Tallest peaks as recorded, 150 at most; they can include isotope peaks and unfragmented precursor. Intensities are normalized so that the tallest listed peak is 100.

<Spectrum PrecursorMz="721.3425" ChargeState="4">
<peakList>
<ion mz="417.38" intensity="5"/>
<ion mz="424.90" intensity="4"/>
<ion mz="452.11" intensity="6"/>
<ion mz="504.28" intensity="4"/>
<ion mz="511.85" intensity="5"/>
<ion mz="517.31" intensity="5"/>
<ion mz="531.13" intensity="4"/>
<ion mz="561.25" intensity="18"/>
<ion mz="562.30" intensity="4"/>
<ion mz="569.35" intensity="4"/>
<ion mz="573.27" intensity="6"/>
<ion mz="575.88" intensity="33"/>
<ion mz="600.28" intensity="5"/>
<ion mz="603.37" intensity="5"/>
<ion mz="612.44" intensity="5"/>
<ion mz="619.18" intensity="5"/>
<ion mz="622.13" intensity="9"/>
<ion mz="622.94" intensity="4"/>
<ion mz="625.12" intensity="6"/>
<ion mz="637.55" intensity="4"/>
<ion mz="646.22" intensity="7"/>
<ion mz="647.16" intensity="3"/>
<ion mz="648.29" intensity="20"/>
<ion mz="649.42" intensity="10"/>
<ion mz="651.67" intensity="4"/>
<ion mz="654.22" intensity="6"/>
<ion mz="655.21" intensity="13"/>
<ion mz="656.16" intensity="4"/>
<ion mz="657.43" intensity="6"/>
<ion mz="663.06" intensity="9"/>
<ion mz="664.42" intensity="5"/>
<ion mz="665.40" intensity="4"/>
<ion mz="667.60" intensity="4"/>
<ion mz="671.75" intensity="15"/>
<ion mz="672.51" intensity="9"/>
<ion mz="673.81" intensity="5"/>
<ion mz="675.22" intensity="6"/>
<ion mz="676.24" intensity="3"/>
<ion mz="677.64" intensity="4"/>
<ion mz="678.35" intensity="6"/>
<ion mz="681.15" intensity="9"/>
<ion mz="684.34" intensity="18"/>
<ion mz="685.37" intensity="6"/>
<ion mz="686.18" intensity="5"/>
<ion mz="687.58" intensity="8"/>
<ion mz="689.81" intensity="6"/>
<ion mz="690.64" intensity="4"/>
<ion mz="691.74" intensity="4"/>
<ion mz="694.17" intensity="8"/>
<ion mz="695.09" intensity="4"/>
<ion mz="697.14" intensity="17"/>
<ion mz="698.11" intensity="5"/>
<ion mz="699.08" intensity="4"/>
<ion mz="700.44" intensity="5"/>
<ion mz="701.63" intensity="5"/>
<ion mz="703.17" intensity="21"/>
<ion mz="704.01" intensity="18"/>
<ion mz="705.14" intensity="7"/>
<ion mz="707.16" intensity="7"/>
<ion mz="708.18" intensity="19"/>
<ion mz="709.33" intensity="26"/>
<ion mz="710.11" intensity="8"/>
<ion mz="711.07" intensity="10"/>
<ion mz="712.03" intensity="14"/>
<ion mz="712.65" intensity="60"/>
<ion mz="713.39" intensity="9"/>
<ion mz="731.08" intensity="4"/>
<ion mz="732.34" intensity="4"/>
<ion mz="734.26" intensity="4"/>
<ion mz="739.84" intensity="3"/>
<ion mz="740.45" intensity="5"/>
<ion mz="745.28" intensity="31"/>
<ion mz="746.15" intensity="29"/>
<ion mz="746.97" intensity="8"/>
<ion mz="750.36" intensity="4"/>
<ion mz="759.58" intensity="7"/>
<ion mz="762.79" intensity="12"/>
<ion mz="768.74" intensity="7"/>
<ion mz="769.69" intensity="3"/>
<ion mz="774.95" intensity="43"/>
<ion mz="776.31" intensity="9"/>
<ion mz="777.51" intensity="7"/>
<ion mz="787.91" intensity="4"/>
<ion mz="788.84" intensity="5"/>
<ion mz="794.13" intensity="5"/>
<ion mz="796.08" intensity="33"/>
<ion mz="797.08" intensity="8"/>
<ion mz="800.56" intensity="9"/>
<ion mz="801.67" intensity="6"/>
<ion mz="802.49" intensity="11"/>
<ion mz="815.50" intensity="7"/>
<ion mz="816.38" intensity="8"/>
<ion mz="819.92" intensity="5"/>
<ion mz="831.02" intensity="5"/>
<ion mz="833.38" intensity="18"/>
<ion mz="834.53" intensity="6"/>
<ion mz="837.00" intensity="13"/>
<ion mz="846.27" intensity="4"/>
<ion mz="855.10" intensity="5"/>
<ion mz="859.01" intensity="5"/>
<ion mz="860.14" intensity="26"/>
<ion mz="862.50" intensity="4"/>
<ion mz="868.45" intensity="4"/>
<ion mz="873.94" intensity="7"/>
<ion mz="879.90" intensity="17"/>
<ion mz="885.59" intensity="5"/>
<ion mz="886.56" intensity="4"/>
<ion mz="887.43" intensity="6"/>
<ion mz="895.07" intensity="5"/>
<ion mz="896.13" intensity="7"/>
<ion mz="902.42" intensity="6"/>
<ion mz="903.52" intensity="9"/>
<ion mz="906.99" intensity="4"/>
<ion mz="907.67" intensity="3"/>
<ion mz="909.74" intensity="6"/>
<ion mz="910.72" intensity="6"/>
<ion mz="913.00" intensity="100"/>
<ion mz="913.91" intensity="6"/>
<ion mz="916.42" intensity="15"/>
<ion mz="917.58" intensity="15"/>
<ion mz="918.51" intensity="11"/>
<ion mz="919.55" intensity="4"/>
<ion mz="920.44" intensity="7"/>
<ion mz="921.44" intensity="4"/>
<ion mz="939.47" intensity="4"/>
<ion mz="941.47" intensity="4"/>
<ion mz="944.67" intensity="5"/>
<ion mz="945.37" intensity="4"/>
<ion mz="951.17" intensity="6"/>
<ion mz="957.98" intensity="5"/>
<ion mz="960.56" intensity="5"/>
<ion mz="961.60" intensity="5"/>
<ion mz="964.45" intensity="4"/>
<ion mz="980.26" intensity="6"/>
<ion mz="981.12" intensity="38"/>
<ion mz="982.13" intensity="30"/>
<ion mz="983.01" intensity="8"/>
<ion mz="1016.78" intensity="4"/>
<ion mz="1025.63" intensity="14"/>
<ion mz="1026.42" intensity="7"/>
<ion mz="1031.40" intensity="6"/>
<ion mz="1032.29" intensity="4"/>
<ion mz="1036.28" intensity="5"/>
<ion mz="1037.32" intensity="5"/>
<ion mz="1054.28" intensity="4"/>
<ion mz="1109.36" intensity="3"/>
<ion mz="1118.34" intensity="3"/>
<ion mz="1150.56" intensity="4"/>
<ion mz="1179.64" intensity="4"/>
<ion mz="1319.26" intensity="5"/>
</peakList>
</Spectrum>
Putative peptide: FLEEKEEKTDEIVQDESGQSGEEVK
Posterior probability: 0.99
Modifications: none
Molecular formula: C121H192N30O51
Theoretical neutral mass: 2881.3353 Da
Intensity explained: 28%
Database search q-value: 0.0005
Species: Magallana gigas
Ions assigned:
* 504.28 = y(4)
* 561.25 = y(5)
* 562.30 = y(5) iso1
* 648.29 = y(6)
* 649.42 = y(6) iso1
* 655.21 = b(16)^3
* 703.17 = y(19)^3 or b(18)^3
* 774.95 = b(20)^3
* 776.31 = y(7) or b(6)
* 796.08 = b(13)^2
* 816.38 = y(8)-NH3
* 833.38 = y(8)
* 834.53 = y(8) iso1
* 837.00 = b(22)^3
* 860.14 = b(14)^2
* 879.90 = b(23)^3
* 913.00 = b(24)^3
* 920.44 = y(9)
* 921.44 = y(9) iso1
* 1025.63 = b(17)^2

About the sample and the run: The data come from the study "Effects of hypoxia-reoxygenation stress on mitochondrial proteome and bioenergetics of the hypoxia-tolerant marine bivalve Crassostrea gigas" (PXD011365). The sample was sourced from Magallana gigas. Experimental condition: material: gill mitochondria; extract: phosphoprotein-enriched mitochondrial proteins. The digest was prepared with trypsin. Fragment masses are of low resolution, good to about 0.5 m/z.